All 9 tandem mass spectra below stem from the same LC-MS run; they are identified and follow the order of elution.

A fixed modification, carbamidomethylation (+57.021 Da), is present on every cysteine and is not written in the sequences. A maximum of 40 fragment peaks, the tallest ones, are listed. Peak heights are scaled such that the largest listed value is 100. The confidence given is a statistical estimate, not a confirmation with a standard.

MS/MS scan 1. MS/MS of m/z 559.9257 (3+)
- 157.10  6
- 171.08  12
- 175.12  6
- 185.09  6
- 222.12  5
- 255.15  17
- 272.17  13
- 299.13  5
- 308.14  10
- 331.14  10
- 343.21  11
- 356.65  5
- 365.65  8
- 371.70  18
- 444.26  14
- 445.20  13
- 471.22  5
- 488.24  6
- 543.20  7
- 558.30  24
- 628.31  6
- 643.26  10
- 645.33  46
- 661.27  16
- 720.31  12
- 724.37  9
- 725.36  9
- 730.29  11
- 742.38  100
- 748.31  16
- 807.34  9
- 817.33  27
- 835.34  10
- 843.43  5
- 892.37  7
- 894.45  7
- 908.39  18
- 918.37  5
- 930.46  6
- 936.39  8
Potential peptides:
- RAGCDTSSTPSNTAPR (prob. 0.99)
PTMs: only the fixed ones; Neutral mass: 1676.755 Da
Peak assignments: 157.10 (int(PS-CO)), 175.12 (y1), 185.09 (int(PS)), 255.15 (y2-NH3), 272.17 (y2), 299.13 (int(PSN)), 331.14 (b6 2+), 343.21 (y3), 365.65 (b7-H2O 2+), 371.70 (y7 2+), 444.26 (y4), 445.20 (b4), 471.22 (int(PSNTA)), 543.20 (b5-NH3), 558.30 (y5), 628.31 (y6-NH3), 643.26 (b6-H2O), 645.33 (y6), 661.27 (b6), 720.31 (a7), 724.37 (y7-H2O), 725.36 (y7-NH3), 730.29 (b7-H2O), 742.38 (y7), 748.31 (b7), 807.34 (a8), 817.33 (b8-H2O), 835.34 (b8), 843.43 (y8), 908.39 (a9), 918.37 (b9-H2O), 930.46 (y9), 936.39 (b9)

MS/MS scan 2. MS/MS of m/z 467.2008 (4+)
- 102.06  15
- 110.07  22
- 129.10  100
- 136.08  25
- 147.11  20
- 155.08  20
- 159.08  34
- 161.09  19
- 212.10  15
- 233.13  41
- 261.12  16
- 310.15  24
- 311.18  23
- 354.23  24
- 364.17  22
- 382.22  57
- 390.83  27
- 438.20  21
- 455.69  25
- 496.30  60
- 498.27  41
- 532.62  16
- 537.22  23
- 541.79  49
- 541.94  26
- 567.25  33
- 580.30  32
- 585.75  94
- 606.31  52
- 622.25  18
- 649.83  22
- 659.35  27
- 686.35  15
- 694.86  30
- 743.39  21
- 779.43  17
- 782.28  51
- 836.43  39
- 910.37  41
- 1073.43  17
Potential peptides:
- ATHAGEEPYKCEECGK (prob. 0.99)
PTMs: only the fixed ones; Neutral mass: 1864.774 Da
Peak assignments: 102.06 (E immonium), 110.07 (H immonium), 129.10 (y1-H2O), 136.08 (Y immonium), 147.11 (y1), 155.08 (b2-H2O), 310.15 (b3), 364.17 (y3), 390.83 (y9 3+), 438.20 (b5), 455.69 (y7 2+), 537.22 (y8 2+), 567.25 (b6), 585.75 (y9 2+), 622.25 (y5), 782.28 (y6), 910.37 (y7), 1073.43 (y8)

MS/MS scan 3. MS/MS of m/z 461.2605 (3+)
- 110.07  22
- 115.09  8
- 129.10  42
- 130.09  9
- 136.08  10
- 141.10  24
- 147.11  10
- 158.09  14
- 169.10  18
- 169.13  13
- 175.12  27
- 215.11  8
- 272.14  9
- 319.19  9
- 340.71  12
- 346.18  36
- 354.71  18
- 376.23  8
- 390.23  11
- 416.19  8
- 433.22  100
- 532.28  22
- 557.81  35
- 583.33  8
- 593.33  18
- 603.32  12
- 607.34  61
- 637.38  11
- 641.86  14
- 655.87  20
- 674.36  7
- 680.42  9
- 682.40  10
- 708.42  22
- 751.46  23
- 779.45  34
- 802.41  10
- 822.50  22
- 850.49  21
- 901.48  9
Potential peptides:
- APVGRVGAAAVSGGGR (prob. 0.99)
PTMs: none; Neutral mass: 1380.760 Da
Peak assignments: 141.10 (a2), 158.09 (y1-NH3), 169.10 (b2), 175.12 (y1), 215.11 (y2-NH3), 272.14 (y3-NH3), 319.19 (b7 2+), 346.18 (y4), 354.71 (b8 2+), 390.23 (b9 2+), 416.19 (y5-NH3), 433.22 (y5), 532.28 (y6), 557.81 (y13 2+), 603.32 (y7), 607.34 (y14 2+), 637.38 (b7), 655.87 (y15 2+), 674.36 (y8), 680.42 (a8), 708.42 (b8), 751.46 (a9), 779.45 (b9), 802.41 (y10), 822.50 (a10), 850.49 (b10), 901.48 (y11)

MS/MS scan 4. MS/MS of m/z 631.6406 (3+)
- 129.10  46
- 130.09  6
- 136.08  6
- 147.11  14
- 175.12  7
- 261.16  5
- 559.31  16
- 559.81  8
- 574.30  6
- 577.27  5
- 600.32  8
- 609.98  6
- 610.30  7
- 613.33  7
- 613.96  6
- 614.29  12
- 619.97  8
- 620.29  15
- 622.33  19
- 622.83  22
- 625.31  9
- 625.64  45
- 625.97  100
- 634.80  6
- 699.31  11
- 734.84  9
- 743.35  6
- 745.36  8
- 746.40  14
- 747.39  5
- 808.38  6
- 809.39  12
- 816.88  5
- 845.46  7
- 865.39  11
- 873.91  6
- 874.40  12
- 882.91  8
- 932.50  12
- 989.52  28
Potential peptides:
- QFQYREAAGPHEAFNK (prob. 0.90)
PTMs: none; Neutral mass: 1891.900 Da
Peak assignments: 129.10 (y1-H2O), 130.09 (y1-NH3), 136.08 (Y immonium), 147.11 (y1), 261.16 (y2), 577.27 (y11-NH3 2+), 625.64 (parent-H2O 3+), 625.97 (parent-NH3 3+), 634.80 (b11-NH3 2+), 699.31 (b12-NH3 2+), 734.84 (b13-NH3 2+), 743.35 (b13 2+), 745.36 (y6), 809.39 (y14 2+), 816.88 (b14 2+), 865.39 (b15-NH3 2+), 873.91 (b15 2+)

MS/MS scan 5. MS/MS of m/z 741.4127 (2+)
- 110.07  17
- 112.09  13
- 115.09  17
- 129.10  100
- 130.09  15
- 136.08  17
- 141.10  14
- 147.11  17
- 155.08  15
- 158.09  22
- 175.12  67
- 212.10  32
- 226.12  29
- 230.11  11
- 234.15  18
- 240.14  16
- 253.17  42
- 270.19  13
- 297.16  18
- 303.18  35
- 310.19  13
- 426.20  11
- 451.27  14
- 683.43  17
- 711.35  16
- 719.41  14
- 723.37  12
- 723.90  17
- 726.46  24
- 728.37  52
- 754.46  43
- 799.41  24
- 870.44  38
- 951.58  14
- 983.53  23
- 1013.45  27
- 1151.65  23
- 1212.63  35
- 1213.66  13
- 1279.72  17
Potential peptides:
- LRGATLAAPGAAEGAR (prob. 0.90)
PTMs: none; Neutral mass: 1480.811 Da
Peak assignments: 112.09 (R-NH3 immonium), 155.08 (int(PG)), 158.09 (y1-NH3), 175.12 (y1), 212.10 (int(GAT-H2O)), 226.12 (int(APG)), 230.11 (int(GAT)), 240.14 (int(AAP)), 253.17 (b2-NH3), 270.19 (b2), 297.16 (int(AAPG)), 303.18 (y3), 310.19 (b3-NH3), 426.20 (int(PGAAE)), 683.43 (b7), 726.46 (a8), 728.37 (y8), 754.46 (b8), 799.41 (y9), 870.44 (y10), 983.53 (y11), 1212.63 (y14)

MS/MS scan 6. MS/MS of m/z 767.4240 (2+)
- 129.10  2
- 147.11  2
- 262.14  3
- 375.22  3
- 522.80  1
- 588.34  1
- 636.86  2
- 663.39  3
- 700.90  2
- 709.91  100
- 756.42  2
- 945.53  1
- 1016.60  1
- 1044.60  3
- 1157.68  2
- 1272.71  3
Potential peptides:
- DPRLAGPAPAGGVLDK (prob. 0.90)
PTMs: none; Neutral mass: 1532.833 Da
Peak assignments: 129.10 (y1-H2O), 147.11 (y1), 262.14 (y2), 375.22 (y3), 588.34 (y6), 636.86 (b14 2+), 700.90 (y15-H2O 2+), 709.91 (y15 2+), 756.42 (y8), 1272.71 (b14)

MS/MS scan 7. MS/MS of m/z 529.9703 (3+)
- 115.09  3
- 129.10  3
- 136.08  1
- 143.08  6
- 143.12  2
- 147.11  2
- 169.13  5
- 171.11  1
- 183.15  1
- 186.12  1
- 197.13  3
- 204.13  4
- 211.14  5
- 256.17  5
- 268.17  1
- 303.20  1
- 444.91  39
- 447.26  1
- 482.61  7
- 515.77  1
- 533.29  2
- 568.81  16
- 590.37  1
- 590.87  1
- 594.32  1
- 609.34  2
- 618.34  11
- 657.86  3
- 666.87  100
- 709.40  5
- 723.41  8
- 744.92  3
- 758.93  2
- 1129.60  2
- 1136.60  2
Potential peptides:
- AALPVASERVFGSVGK (prob. 0.90)
PTMs: none; Neutral mass: 1586.889 Da
Peak assignments: 115.09 (a2), 129.10 (y1-H2O), 143.08 (b2), 143.12 (int(VA-CO)), 147.11 (y1), 169.13 (int(PV-CO)), 171.11 (int(VA)), 183.15 (int(LP-CO)), 186.12 (y2-H2O), 197.13 (int(PV)), 204.13 (y2), 211.14 (int(LP)), 256.17 (b3), 268.17 (int(PVA)), 303.20 (y3), 444.91 (y13 3+), 447.26 (y5), 482.61 (y14 3+), 533.29 (y10 2+), 568.81 (y11 2+), 594.32 (y6), 609.34 (y12-H2O 2+), 618.34 (y12 2+), 657.86 (y13-H2O 2+), 666.87 (y13 2+), 723.41 (y14 2+), 758.93 (y15 2+), 1136.60 (y11)

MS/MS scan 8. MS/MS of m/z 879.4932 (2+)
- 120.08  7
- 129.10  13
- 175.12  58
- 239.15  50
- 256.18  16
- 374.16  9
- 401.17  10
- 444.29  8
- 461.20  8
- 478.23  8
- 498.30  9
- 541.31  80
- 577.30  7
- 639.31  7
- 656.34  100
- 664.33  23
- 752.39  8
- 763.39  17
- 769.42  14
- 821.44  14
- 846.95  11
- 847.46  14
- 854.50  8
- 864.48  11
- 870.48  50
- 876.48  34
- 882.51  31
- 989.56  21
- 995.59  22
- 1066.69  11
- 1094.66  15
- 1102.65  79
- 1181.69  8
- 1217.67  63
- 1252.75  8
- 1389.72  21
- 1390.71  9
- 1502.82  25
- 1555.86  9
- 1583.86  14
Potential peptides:
- VRIGDDLILVSVSSER (prob. 0.99)
PTMs: none; Neutral mass: 1756.972 Da
Peak assignments: 175.12 (y1), 239.15 (b2-NH3), 256.18 (b2), 374.16 (y3-NH3), 401.17 (int(IGDD)), 461.20 (y4-NH3), 478.23 (y4), 498.30 (b9 2+), 541.31 (b5), 577.30 (y5), 639.31 (b6-NH3), 656.34 (b6), 664.33 (y6), 752.39 (b7-NH3), 763.39 (y7), 769.42 (b7), 821.44 (y15-NH3 2+), 870.48 (parent-H2O 2+), 876.48 (y8), 882.51 (b8), 989.56 (y9), 995.59 (b9), 1094.66 (b10), 1102.65 (y10), 1181.69 (b11), 1217.67 (y11), 1389.72 (y13), 1502.82 (y14), 1555.86 (a15), 1583.86 (b15)

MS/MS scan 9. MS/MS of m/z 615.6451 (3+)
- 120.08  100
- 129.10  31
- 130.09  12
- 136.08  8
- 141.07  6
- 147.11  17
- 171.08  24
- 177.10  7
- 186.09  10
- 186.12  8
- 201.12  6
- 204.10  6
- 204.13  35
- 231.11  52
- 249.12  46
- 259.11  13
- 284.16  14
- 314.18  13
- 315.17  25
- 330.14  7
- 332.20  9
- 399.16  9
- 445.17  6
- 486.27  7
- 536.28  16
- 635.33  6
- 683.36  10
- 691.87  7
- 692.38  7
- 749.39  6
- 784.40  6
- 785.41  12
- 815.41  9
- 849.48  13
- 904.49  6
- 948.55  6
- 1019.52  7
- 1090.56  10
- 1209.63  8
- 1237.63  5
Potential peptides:
- EFADLTRVETFGFQGK (prob. 0.99)
PTMs: none; Neutral mass: 1843.913 Da
Peak assignments: 120.08 (F immonium), 129.10 (y1-H2O), 130.09 (y1-NH3), 147.11 (y1), 186.12 (y2-H2O), 204.13 (y2), 249.12 (a2), 259.11 (b2-H2O), 314.18 (y3-H2O), 315.17 (y3-NH3), 330.14 (b3-H2O), 332.20 (y3), 445.17 (b4-H2O), 486.27 (int(DLTR)), 536.28 (y5), 635.33 (y11 2+), 683.36 (y6), 691.87 (y12 2+), 692.38 (y12 2+ 13C), 749.39 (y13 2+), 784.40 (y7), 815.41 (b7-H2O)

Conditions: Recorded for this sample: run type: standard. Fragmentation method: HCD. Source: synthetic peptides.